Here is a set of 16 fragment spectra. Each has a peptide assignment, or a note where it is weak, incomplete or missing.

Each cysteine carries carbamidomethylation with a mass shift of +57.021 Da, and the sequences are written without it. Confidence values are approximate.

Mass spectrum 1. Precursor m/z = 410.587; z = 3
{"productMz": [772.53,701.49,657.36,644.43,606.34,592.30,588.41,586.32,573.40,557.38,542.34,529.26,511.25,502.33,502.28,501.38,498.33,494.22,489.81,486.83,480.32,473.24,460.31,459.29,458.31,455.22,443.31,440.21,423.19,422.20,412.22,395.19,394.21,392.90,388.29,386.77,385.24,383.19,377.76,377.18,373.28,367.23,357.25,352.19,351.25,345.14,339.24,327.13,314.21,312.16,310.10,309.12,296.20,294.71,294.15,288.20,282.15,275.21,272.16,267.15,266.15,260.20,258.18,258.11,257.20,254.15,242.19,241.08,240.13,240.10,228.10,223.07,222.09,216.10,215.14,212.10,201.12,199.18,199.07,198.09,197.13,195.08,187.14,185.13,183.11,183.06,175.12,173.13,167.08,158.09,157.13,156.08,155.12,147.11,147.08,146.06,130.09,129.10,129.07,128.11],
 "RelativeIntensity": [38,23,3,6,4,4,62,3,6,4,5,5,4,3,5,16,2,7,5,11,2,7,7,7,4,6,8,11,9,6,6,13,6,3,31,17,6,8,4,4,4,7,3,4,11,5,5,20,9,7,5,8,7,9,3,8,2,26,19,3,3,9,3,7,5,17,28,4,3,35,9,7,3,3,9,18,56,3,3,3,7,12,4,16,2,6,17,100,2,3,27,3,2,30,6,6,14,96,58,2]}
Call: not identified

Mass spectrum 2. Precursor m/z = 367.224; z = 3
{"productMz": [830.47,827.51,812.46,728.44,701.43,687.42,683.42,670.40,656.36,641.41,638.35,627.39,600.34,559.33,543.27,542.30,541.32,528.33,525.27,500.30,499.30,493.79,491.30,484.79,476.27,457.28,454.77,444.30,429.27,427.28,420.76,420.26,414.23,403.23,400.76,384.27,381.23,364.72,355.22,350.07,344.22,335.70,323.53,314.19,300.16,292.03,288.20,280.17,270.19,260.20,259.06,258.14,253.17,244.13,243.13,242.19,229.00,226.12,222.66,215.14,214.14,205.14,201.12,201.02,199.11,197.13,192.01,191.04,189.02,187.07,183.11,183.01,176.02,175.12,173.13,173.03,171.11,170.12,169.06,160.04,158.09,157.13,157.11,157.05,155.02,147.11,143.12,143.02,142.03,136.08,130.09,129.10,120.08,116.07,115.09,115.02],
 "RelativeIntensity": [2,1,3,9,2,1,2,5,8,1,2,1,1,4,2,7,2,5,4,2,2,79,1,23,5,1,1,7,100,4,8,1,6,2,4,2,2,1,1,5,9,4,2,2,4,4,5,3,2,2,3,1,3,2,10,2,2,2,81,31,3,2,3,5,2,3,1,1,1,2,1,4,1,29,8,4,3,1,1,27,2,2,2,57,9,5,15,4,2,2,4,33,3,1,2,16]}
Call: LEGLKDLRR, 0.95
Fragment assignments: {"143.12": "GL-CO internal", "157.11": "y1-H2O+", "158.09": "y1-NH3+", "169.06": "EG-H2O internal", "171.11": "GL internal", "175.12": "y1+", "187.07": "EG internal", "214.14": "y3-NH3++", "215.14": "a2+", "222.66": "y3++", "242.19": "LK internal", "243.13": "b2+", "244.13": "KD internal", "270.19": "LR internal", "280.17": "y4++", "300.16": "b3+", "314.19": "y2-NH3+", "335.70": "y5-NH3++", "344.22": "y5++", "400.76": "y6++", "414.23": "GLKD internal", "420.26": "y7-H2O++", "420.76": "y7-NH3++", "427.28": "y3-NH3+", "429.27": "y7++", "444.30": "y3+", "484.79": "y8-H2O++", "493.79": "y8++", "541.32": "y4-H2O+", "542.30": "y4-NH3+", "559.33": "y4+", "638.35": "b6-H2O+", "656.36": "b6+", "670.40": "y5-NH3+", "687.42": "y5+"}

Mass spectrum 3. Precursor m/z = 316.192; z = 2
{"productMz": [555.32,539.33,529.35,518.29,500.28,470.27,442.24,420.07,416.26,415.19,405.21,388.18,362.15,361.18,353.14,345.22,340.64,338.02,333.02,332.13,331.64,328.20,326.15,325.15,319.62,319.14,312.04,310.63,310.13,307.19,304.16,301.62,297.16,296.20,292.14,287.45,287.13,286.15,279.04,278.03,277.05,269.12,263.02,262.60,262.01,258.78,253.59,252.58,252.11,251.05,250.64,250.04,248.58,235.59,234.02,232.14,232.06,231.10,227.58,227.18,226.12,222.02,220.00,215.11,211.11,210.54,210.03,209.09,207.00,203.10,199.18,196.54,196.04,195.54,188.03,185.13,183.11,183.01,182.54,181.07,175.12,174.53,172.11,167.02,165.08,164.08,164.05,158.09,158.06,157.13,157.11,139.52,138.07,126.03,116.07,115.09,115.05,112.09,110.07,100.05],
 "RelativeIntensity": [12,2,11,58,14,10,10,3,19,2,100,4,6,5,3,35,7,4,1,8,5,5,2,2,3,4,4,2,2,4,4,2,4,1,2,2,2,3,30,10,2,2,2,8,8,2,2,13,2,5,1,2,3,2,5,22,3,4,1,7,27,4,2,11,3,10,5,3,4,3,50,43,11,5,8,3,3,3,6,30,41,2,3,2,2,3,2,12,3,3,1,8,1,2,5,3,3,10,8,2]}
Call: no reliable match

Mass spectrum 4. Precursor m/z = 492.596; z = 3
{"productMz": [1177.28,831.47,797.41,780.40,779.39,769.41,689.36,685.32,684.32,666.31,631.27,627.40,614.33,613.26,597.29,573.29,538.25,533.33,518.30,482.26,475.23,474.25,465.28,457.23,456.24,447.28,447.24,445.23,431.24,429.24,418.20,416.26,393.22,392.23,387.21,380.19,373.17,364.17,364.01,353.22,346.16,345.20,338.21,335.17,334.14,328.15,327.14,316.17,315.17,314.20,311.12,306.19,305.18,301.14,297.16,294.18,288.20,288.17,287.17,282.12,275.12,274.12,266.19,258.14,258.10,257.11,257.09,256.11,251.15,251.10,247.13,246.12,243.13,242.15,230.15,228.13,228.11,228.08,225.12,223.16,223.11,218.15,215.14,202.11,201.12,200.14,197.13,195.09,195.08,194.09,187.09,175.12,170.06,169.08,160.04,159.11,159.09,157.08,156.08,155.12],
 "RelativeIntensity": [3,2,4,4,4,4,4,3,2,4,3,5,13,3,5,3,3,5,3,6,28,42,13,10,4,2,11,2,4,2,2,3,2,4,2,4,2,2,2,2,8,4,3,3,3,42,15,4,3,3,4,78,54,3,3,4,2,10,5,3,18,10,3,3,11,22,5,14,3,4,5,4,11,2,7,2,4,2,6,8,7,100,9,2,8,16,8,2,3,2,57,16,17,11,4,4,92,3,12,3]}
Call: no confident match

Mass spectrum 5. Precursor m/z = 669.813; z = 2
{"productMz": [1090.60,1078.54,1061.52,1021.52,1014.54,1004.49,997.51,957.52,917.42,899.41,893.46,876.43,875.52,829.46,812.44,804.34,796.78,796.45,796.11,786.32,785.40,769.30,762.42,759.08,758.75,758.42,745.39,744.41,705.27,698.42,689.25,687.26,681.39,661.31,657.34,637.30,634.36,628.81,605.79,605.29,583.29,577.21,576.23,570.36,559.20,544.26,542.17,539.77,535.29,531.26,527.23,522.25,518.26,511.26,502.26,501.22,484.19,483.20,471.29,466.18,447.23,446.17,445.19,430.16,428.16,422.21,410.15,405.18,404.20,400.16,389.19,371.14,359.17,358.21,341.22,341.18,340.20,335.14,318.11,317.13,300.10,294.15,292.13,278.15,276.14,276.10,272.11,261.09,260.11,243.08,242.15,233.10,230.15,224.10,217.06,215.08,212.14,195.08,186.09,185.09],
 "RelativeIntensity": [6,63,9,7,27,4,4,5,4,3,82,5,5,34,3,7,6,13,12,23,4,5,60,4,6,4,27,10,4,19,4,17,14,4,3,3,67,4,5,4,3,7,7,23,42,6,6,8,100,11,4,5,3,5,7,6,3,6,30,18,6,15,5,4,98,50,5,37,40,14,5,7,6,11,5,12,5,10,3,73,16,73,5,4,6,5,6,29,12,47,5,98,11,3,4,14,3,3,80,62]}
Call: EMGQMQVLQM[+15.9949]K, 0.99
Fragment assignments: {"186.09": "GQ internal", "230.15": "y2-CH4SO+", "233.10": "a2+", "242.15": "LQ internal", "243.08": "b2-H2O+", "260.11": "QM internal", "261.09": "b2+", "276.10": "QM[+15.9949] internal", "276.14": "y2-H2O+", "294.15": "y2+", "300.10": "b3-H2O+", "317.13": "MGQ internal", "318.11": "b3+", "341.22": "QVL internal", "358.21": "y3-CH4SO+", "359.17": "MQV internal", "389.19": "LQM[+15.9949] internal", "404.20": "y3-H2O+", "405.18": "y3-NH3+", "422.21": "y3+", "428.16": "b4-H2O+", "445.19": "GQMQ internal", "446.17": "b4+", "447.23": "y7++", "471.29": "y4-CH4SO+", "511.26": "y8++", "518.26": "y4-NH3+", "531.26": "y9-NH3++", "535.29": "y4+", "539.77": "y9++", "559.20": "b5-H2O+", "570.36": "y5-CH4SO+", "577.21": "b5+", "605.29": "y10++", "605.79": "y10++ isotope", "634.36": "y5+", "687.26": "b6-H2O+", "698.42": "y6-CH4SO+", "705.27": "b6+", "745.39": "y6-NH3+", "762.42": "y6+", "786.32": "b7-H2O+", "804.34": "b7+", "829.46": "y7-CH4SO+", "876.43": "y7-NH3+", "893.46": "y7+", "899.41": "b8-H2O+", "917.42": "b8+", "957.52": "y8-CH4SO+", "1004.49": "y8-NH3+", "1014.54": "y9-CH4SO+", "1021.52": "y8+", "1061.52": "y9-NH3+", "1078.54": "y9+"}

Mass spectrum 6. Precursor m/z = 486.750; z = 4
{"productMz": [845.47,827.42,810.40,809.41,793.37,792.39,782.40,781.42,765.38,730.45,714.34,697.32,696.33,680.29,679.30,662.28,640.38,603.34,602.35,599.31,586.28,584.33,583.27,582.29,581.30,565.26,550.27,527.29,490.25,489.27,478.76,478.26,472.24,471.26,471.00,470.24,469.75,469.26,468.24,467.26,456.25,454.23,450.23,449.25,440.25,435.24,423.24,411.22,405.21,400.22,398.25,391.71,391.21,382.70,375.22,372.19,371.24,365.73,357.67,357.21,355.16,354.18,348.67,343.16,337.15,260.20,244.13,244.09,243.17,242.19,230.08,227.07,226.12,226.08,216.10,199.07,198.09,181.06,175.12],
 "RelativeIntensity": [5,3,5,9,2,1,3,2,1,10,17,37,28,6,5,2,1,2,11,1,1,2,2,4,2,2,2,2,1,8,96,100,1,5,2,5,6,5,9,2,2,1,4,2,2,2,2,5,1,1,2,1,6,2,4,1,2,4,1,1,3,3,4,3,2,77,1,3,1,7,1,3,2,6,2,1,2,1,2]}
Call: none found

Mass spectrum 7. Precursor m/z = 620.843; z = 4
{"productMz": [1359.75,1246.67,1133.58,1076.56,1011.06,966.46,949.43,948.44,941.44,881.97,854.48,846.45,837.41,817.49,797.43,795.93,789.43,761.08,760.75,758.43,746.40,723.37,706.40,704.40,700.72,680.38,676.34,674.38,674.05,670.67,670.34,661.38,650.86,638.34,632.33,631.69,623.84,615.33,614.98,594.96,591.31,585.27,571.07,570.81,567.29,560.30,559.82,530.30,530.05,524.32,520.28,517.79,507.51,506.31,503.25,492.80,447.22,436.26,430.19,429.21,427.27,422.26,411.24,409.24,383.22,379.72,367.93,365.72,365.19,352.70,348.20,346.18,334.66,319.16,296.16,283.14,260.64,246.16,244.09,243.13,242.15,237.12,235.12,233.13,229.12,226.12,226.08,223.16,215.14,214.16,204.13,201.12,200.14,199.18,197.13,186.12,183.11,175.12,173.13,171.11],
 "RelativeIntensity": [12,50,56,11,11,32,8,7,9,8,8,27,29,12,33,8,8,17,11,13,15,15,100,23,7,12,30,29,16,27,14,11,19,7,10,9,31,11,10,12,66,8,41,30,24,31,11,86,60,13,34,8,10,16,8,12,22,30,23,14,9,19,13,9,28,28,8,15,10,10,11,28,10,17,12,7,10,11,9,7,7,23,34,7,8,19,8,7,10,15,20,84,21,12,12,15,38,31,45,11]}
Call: VTYPGAGKLPHIIGGSDLIAHHAR, 0.99
Fragment assignments: {"171.11": "IG internal", "173.13": "a2+", "175.12": "y1+", "183.11": "b2-H2O+", "186.12": "GK internal", "201.12": "b2+", "226.12": "PGA internal", "229.12": "DL internal", "235.12": "PH internal", "246.16": "y2+", "260.64": "y4++", "283.14": "PGAG internal", "296.16": "y5++", "346.18": "b3-H2O+", "348.20": "LPH internal", "352.70": "y6++", "383.22": "y3+", "409.24": "y7++", "411.24": "PGAGK internal", "503.25": "y4-NH3+", "520.28": "y4+", "524.32": "PGAGKL internal", "530.05": "y21++++", "530.30": "y21++++ isotope", "567.29": "y11++", "570.81": "y22++++", "571.07": "y22++++ isotope", "591.31": "y5+", "615.33": "y12-NH3++", "623.84": "y12++", "674.05": "y20+++", "674.38": "y20+++ isotope", "680.38": "y13++", "704.40": "y6+", "706.40": "y21+++", "760.75": "y22+++", "761.08": "y22+++ isotope", "797.43": "y15++", "817.49": "y7+", "1076.56": "y10+", "1133.58": "y11+", "1246.67": "y12+", "1359.75": "y13+"}

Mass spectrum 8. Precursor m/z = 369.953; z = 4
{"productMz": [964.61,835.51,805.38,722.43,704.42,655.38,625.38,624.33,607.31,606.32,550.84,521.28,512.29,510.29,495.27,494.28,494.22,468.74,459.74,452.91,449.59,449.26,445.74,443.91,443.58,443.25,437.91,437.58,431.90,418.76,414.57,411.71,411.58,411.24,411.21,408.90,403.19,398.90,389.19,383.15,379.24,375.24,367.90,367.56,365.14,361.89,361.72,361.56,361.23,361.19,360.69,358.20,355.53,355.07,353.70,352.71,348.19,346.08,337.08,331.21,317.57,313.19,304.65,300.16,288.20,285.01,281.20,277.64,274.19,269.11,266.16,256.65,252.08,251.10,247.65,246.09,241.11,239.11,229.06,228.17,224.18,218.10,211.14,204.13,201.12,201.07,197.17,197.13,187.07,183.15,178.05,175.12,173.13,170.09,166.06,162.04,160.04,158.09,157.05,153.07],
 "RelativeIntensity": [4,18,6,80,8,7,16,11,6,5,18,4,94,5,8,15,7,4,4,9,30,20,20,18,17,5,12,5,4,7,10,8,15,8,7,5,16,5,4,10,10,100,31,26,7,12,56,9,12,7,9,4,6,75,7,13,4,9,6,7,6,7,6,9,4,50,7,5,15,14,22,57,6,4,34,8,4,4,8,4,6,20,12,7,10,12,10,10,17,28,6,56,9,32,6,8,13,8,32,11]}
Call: MNMHKIPLHTVR, 0.99
Fragment assignments: {"158.09": "y1-NH3+", "173.13": "TV-CO internal", "175.12": "y1+", "183.15": "IP-CO internal", "201.12": "TV internal", "211.14": "IP internal", "218.10": "a2+", "229.06": "b2-NH3+", "239.11": "HT internal", "241.11": "MH-CO internal", "246.09": "b2+", "247.65": "y4-H2O++", "256.65": "y4++", "266.16": "HK internal", "269.11": "MH internal", "274.19": "y2+", "313.19": "y5++", "352.71": "y6-H2O++", "358.20": "y3-NH3+", "361.72": "y6++", "367.56": "y9+++", "367.90": "y9+++ isotope", "375.24": "y3+", "379.24": "HKI internal", "383.15": "NMH internal", "411.24": "y10+++", "449.26": "y11+++", "449.59": "y11+++ isotope", "494.28": "y4-H2O+", "495.27": "y4-NH3+", "510.29": "MHKI internal", "512.29": "y4+", "550.84": "y9++", "625.38": "y5+", "704.42": "y6-H2O+", "722.43": "y6+", "835.51": "y7+"}

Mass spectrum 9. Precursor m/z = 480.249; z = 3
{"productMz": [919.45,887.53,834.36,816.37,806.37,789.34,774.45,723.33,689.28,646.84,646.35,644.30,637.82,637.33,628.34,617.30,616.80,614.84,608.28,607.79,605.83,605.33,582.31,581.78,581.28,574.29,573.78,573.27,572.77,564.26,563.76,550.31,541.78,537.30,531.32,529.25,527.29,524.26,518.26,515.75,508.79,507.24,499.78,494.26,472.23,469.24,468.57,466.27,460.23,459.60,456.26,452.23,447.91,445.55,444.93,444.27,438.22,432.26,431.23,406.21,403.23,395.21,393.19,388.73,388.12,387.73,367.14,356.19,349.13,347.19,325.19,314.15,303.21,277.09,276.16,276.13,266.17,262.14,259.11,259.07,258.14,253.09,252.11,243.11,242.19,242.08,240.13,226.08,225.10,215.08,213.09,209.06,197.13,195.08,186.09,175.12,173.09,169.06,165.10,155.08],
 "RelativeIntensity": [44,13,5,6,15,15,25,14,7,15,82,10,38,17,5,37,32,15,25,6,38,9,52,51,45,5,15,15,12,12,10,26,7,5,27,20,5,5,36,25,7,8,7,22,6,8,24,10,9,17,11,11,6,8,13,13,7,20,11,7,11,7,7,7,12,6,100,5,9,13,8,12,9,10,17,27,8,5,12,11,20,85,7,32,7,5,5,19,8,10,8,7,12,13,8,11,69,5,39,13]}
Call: FQM[+15.9949]ELKDVERK, 0.99
Fragment assignments: {"259.11": "b2-NH3+", "266.17": "y4++", "276.13": "b2+", "303.21": "y2+", "387.73": "y6++", "431.23": "y10+++", "432.26": "y3+", "444.27": "y7++", "499.78": "y8-H2O++", "508.79": "y8++", "531.32": "y4+", "550.31": "y9-CH4SO++", "582.31": "y9++", "628.34": "y5-H2O+", "637.33": "y10-H2O++", "637.82": "b10-H2O++", "646.35": "y5+", "774.45": "y6+", "887.53": "y7+"}

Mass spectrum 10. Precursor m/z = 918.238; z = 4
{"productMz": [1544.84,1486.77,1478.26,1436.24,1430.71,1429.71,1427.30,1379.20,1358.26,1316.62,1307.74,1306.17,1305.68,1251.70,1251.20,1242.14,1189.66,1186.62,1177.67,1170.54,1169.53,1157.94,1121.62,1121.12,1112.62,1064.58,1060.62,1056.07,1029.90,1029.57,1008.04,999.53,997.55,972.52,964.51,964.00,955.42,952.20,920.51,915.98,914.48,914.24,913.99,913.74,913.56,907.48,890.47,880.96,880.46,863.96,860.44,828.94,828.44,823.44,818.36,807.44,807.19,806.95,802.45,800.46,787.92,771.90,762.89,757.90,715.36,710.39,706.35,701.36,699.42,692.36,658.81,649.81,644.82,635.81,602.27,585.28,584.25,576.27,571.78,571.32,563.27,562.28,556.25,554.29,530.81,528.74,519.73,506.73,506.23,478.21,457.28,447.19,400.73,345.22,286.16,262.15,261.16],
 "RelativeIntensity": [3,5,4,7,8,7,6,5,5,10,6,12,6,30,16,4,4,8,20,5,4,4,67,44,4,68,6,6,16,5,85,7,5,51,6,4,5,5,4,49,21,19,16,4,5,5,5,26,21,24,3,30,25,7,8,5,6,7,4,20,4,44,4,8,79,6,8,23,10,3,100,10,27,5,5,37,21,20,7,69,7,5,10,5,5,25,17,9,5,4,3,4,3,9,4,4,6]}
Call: ISMDHPHHTLFIILALANANRDEFLTKPEVAR, 0.99
Fragment assignments: {"261.16": "LF internal", "286.16": "y5++", "345.22": "y3+", "400.73": "y7++", "447.19": "b4+", "457.28": "y8++", "478.21": "b8++", "519.73": "b9-H2O++", "528.74": "b9++", "530.81": "y9++", "556.25": "a5+", "571.32": "y5+", "576.27": "b10-H2O++", "584.25": "b5+", "585.28": "b10++", "649.81": "b11-H2O++", "658.81": "b11++", "699.42": "y6+", "706.35": "b12-H2O++", "715.36": "b12++", "762.89": "b13-H2O++", "771.90": "b13++", "787.92": "y13++", "800.46": "y7+", "818.36": "b7+", "823.44": "y14++", "828.44": "b14++", "828.94": "b14++ isotope", "863.96": "b15++", "880.46": "y15++", "880.96": "y15++ isotope", "913.74": "parent-H2O++++", "913.99": "parent-NH3++++", "914.24": "parent-NH3++++ isotope", "914.48": "parent-NH3++++ 2nd isotope", "915.98": "y16++", "920.51": "b16++", "955.42": "b8+", "964.00": "y17-NH3++", "964.51": "y17-NH3++ isotope", "972.52": "y17++", "999.53": "y18-NH3++", "1008.04": "y18++", "1029.57": "y27+++", "1029.90": "y27+++ isotope", "1056.07": "y19-NH3++", "1060.62": "y9+", "1064.58": "y19++", "1112.62": "y20-NH3++", "1121.12": "y20++", "1121.62": "y20++ isotope", "1177.67": "y21++", "1189.66": "y10+", "1251.20": "y22++", "1251.70": "y22++ isotope", "1305.68": "b23++", "1306.17": "b23++ isotope", "1307.74": "y23++", "1316.62": "b11+", "1358.26": "y24++", "1379.20": "b24++", "1429.71": "b12+", "1430.71": "b12+ isotope"}

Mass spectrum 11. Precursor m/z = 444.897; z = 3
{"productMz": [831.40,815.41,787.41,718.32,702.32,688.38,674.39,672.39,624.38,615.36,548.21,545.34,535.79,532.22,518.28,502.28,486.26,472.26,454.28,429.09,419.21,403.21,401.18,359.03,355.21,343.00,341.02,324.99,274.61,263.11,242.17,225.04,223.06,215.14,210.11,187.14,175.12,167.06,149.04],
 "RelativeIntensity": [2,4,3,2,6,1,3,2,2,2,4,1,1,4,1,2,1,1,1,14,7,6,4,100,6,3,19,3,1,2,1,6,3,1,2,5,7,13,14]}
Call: RDEM[+15.9949]LGLVPMR, 0.85; RDEMLGLVPM[+15.9949]R, 0.05
Fragment assignments under the best match: {"175.12": "y1+", "274.61": "b4++", "401.18": "b3+", "403.21": "y3+", "502.28": "y4+", "548.21": "b4+", "615.36": "y5+", "672.39": "y6+", "718.32": "b6+", "831.40": "b7+"}

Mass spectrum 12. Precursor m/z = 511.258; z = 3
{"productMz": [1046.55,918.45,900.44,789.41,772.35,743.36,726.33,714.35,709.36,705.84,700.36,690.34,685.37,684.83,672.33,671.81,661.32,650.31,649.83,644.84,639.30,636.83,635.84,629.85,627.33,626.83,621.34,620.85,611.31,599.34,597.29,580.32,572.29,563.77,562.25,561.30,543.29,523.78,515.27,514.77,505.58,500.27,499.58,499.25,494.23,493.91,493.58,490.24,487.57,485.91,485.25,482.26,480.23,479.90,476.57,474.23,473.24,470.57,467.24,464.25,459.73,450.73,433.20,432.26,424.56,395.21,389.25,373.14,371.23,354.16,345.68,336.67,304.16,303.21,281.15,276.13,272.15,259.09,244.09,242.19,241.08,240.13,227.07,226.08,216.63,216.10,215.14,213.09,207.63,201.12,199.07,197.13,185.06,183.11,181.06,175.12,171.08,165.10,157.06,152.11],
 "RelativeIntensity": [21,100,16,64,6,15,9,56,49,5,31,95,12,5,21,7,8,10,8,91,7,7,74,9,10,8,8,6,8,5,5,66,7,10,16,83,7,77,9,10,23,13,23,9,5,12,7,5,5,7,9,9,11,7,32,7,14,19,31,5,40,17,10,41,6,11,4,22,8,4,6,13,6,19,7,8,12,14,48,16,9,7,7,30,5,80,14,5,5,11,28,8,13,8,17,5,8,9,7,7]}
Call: NEELKEVEEERK, 0.99
Fragment assignments: {"152.11": "y2++", "207.63": "y3-H2O++", "216.10": "a2+", "216.63": "y3++", "226.08": "b2-H2O+", "227.07": "b2-NH3+", "241.08": "EE-H2O internal", "242.19": "LK internal", "244.09": "b2+", "259.09": "EE internal", "272.15": "y4-H2O++", "281.15": "y4++", "303.21": "y2+", "336.67": "y5-H2O++", "345.68": "y5++", "371.23": "ELK internal", "373.14": "b3+", "395.21": "y6++", "432.26": "y3+", "450.73": "y7-H2O++", "459.73": "y7++", "473.24": "y11+++", "500.27": "EELK internal", "505.58": "parent-NH3+++", "514.77": "y8-H2O++", "515.27": "y8-NH3++", "523.78": "y8++", "543.29": "y4-H2O+", "561.30": "y4+", "580.32": "y9++", "597.29": "b5-NH3+", "635.84": "y10-H2O++", "644.84": "y10++", "672.33": "y5-H2O+", "690.34": "y5+", "700.36": "y11-H2O++", "709.36": "y11++", "726.33": "b6-NH3+", "743.36": "b6+", "789.41": "y6+", "900.44": "y7-H2O+", "918.45": "y7+", "1046.55": "y8+"}

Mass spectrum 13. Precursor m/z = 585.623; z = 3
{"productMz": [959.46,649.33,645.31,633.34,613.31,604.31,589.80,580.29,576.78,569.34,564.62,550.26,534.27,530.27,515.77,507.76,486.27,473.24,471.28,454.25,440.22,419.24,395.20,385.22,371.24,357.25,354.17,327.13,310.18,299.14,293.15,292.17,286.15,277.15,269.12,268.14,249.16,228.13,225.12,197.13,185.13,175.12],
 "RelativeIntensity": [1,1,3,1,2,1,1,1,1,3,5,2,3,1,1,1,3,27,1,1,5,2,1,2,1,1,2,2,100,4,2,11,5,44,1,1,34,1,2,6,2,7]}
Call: [-17.0265]-QLELHKDQM[+15.9949]VDIMR, 0.90
Fragment assignments: {"175.12": "y1+", "197.13": "a2+", "225.12": "b2+", "354.17": "b3+", "419.24": "y3+", "534.27": "y4+", "604.31": "b5+", "633.34": "y5+", "959.46": "y8-CH4SO+"}

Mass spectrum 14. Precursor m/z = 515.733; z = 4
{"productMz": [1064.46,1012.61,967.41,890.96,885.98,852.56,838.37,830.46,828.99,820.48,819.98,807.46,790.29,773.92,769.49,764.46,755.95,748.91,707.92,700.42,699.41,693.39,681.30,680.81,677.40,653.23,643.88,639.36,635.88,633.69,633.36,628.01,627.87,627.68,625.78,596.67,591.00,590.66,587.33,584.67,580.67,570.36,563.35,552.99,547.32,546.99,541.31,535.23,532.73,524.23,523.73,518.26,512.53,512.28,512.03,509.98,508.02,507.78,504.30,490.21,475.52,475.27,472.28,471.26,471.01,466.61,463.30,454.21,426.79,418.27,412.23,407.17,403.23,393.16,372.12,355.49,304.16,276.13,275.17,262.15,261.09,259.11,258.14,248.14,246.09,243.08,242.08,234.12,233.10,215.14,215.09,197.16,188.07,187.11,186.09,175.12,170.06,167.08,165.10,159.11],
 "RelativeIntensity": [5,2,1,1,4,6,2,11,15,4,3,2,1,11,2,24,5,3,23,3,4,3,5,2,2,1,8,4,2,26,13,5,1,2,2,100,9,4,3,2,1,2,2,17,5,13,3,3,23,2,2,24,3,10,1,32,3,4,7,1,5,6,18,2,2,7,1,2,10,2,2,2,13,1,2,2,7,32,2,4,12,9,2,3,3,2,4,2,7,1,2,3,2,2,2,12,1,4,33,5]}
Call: AAMNFFQSVPECEHHQK, 0.90
Fragment assignments: {"258.14": "y2-NH3+", "275.17": "y2+", "355.49": "y8+++", "412.23": "y3+", "523.73": "y8-H2O++", "524.23": "y8-H2O++ isotope", "532.73": "y8++", "535.23": "b5+", "625.78": "y10++", "680.81": "y11-H2O++", "681.30": "y11-NH3++", "838.37": "y6+", "967.41": "y7+", "1064.46": "y8+"}

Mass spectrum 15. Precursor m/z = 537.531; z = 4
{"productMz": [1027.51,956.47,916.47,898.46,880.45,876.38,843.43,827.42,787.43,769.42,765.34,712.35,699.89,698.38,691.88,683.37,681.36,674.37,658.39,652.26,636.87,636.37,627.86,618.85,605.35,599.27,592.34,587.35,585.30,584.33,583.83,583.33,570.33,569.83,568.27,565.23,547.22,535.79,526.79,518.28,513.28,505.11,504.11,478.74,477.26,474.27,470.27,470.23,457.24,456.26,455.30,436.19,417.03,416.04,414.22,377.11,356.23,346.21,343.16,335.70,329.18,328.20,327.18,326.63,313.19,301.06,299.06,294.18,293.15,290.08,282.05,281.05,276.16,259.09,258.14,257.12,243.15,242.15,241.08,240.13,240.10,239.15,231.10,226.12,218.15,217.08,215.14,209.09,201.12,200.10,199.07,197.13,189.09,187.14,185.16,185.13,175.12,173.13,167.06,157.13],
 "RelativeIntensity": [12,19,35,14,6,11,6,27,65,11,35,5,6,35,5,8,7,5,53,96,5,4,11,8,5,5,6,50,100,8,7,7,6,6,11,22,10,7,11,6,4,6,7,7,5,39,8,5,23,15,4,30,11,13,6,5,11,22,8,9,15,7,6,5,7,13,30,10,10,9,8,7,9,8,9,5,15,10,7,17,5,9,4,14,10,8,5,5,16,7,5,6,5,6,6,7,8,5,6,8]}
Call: QKETELNKVIAQLSECEK, 0.99
Fragment assignments: {"239.15": "b2-H2O+", "240.13": "b2-NH3+", "258.14": "y2-H2O+", "276.16": "y2+", "313.19": "IAQ internal", "326.63": "y5++", "329.18": "QLS internal", "356.23": "LNK internal", "377.11": "SEC internal", "436.19": "y3+", "455.30": "LNKV internal", "470.23": "b4-NH3+", "477.26": "b8-H2O++", "526.79": "b9-H2O++", "535.79": "b9++", "547.22": "y4-H2O+", "565.23": "y4+", "583.33": "b10-H2O++", "583.83": "b10-NH3++", "584.33": "b10-NH3++ isotope", "592.34": "b10++", "599.27": "b5-NH3+", "618.85": "b11-H2O++", "627.86": "b11++", "652.26": "y5+", "683.37": "b12-NH3++", "691.88": "b12++", "712.35": "b6-NH3+", "765.34": "y6+", "843.43": "b7+", "876.38": "y7-NH3+"}

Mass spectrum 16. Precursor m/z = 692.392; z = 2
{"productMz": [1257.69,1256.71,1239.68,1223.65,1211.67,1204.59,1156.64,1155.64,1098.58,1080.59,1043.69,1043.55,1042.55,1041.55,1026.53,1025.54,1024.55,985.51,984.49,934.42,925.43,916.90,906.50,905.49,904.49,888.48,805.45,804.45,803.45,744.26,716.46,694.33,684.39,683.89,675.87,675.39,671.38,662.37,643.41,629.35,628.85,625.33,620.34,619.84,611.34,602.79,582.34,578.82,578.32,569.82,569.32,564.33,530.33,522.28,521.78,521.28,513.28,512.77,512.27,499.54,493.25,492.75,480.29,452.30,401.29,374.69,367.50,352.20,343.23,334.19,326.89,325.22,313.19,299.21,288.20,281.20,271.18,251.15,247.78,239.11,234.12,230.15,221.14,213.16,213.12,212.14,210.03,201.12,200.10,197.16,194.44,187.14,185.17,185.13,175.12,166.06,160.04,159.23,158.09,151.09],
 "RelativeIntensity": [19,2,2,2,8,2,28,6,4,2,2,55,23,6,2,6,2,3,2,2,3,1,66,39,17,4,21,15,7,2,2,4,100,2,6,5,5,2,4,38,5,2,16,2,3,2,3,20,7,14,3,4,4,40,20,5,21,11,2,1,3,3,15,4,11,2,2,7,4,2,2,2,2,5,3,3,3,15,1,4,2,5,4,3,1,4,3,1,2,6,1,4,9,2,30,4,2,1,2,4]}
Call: KTLHTCLELLR, 0.99
Fragment assignments: {"158.09": "y1-NH3+", "175.12": "y1+", "212.14": "b2-H2O+", "213.12": "b2-NH3+", "230.15": "b2+", "271.18": "y2-NH3+", "288.20": "y2+", "325.22": "b3-H2O+", "343.23": "b3+", "401.29": "y3+", "452.30": "a4+", "480.29": "b4+", "512.27": "y8-H2O++", "521.28": "y8++", "530.33": "y4+", "643.41": "y5+", "683.89": "parent-NH3++", "803.45": "y6+", "904.49": "y7+", "1041.55": "y8+"}

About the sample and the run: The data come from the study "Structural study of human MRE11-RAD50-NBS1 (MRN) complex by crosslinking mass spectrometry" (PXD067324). Sample: Homo sapiens. Protease: trypsin. The experiment used Orbitrap Exploris 480 as its mass spectrometer. These are deconvoluted peaks, so an ion of higher charge, the precursor included, can appear at its 1+ m/z.